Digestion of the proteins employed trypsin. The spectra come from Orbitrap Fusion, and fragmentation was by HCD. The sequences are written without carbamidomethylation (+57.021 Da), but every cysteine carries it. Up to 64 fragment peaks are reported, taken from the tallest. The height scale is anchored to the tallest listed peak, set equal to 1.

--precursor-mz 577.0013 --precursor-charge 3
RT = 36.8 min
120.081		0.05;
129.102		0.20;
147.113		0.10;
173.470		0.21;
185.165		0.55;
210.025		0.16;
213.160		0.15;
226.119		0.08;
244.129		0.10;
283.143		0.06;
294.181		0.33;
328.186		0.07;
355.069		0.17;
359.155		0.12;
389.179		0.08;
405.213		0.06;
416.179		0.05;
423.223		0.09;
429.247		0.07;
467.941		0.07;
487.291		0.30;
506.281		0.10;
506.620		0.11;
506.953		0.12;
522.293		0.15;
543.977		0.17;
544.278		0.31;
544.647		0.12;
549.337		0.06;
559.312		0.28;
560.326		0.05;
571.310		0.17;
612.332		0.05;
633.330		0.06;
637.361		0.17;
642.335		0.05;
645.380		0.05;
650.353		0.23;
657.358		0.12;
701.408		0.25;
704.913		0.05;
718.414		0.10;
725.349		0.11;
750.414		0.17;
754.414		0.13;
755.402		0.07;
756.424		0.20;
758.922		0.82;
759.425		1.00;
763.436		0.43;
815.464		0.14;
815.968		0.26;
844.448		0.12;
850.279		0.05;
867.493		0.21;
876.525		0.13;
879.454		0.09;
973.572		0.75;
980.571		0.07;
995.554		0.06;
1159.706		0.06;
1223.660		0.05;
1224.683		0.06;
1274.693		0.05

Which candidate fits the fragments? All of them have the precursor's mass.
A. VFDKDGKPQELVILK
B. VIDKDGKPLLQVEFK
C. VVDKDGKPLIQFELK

(B)
Matched b and y fragment ions: 2 for A, 18 for B and 2 for C.

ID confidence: 0.99
Matched peaks:
- 120.081: immonium F
- 129.102: y1-H2O
- 147.113: y1
- 185.165: a2
- 213.160: b2
- 244.129: internal DK
- 294.181: y2
- 328.186: b3
- 359.155: internal DKD
- 405.213: y3-H2O
- 416.179: internal DKDG
- 423.223: y3
- 429.247: internal KDGK
- 467.941: y12³⁺
- 487.291: y8²⁺
- 506.281: y13³⁺
- 506.620: y13³⁺+i
- 506.953: y13³⁺+2i
- 522.293: y4
- 543.977: y14³⁺
- 571.310: b5
- 633.330: y5-NH3
- 637.361: y11²⁺
- 645.380: b12-NH3²⁺
- 650.353: y5
- 701.408: y12²⁺
- 718.414: b13²⁺
- 750.414: y13-NH3²⁺
- 756.424: b7
- 758.922: y13²⁺
- 759.425: y13²⁺+i
- 763.436: y6
- 815.464: y14²⁺
- 815.968: y14²⁺+i
- 876.525: y7
- 973.572: y8